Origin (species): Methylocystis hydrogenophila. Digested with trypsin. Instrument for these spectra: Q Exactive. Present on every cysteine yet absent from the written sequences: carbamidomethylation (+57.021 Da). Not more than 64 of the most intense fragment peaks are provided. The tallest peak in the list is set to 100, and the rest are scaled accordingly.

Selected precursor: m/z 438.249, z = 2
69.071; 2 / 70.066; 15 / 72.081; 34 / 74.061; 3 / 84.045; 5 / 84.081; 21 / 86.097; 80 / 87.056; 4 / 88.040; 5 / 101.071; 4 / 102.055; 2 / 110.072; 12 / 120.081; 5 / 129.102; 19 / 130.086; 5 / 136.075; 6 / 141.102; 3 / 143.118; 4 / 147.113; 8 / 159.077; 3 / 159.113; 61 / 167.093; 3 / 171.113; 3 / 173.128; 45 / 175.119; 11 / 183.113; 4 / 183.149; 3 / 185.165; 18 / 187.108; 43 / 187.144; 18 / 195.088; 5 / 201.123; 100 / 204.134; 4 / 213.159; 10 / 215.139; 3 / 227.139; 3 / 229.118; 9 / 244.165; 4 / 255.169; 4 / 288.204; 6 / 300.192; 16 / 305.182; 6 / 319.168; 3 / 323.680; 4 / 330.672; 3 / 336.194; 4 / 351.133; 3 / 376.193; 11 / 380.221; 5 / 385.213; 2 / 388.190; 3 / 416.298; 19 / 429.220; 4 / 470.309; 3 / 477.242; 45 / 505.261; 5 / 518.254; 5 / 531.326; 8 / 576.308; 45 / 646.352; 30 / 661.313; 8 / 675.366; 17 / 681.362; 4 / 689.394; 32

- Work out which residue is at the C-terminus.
  Residue: arginine (R).

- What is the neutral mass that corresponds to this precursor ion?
  874.483 Da, found by subtracting 1.00728 from the m/z and multiplying the difference by 2.

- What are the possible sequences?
  1) SVIVTGGSR: secure, 99%

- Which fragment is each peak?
  m/z 201.123: internal-VT
m/z 86.097: imm L/I
m/z 159.113: a2
m/z 576.308: y6
m/z 173.128: internal-VT-CO
m/z 477.242: y5
m/z 187.108: b2
m/z 72.081: imm V
m/z 689.394: y7
m/z 185.165: internal-VI-CO
m/z 300.192: b3
m/z 376.193: y4
m/z 175.119: y1
m/z 213.159: internal-VI
m/z 336.194: y7-H2O^2+
m/z 183.113: internal-VT-H2O
m/z 74.061: imm T
m/z 159.077: internal-TG

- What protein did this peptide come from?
  3-oxoacyl-ACP reductase FabG (fabG, A0ABX6ECU1, Methylocystis rosea), residues 9 to 17.

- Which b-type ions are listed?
  b2 and b3.

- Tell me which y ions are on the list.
  y1, y4, y5, y6 and y7.